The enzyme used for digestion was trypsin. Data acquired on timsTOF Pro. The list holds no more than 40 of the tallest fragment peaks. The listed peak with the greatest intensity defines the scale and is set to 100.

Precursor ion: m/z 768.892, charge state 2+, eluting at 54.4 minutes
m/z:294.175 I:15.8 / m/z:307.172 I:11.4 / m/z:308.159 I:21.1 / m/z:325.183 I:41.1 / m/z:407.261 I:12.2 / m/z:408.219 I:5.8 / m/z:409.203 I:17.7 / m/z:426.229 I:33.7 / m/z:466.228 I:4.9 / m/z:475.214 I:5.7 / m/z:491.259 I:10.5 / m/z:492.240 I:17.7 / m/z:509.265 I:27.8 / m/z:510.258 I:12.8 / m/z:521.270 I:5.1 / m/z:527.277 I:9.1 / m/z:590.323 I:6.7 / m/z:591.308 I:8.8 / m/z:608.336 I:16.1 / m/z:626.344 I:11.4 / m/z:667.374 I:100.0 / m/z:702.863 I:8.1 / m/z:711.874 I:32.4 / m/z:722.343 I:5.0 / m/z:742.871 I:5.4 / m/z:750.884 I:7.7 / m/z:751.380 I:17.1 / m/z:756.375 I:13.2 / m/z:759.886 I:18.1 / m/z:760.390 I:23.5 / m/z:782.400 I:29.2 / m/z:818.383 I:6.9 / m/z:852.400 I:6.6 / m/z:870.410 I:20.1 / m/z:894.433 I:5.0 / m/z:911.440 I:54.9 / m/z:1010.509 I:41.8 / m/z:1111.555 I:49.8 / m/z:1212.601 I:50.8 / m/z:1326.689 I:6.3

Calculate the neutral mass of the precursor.
Applying (m/z − 1.00728) × 2 yields 1535.769 Da.

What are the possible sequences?
1) NPLTTVEDPYLFK, 99%

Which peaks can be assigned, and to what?
y2	294.175
y3	407.261
y5	667.374
y6	782.400
y7	911.440
y8	1010.509
y9	1111.555
y10	1212.601
y12++	711.874
b3	325.183
b4	426.229
b5	527.277
b6	626.344
b8	870.410
y12-H2O++	702.863
b3-H2O	307.172
b3-NH3	308.159
b4-H2O	408.219
b4-NH3	409.203
b5-H2O	509.265
b6-H2O	608.336
b8-H2O	852.400
prec-H2O++	759.886
internal PYLF	521.270
prec-H2O++ isotope	760.390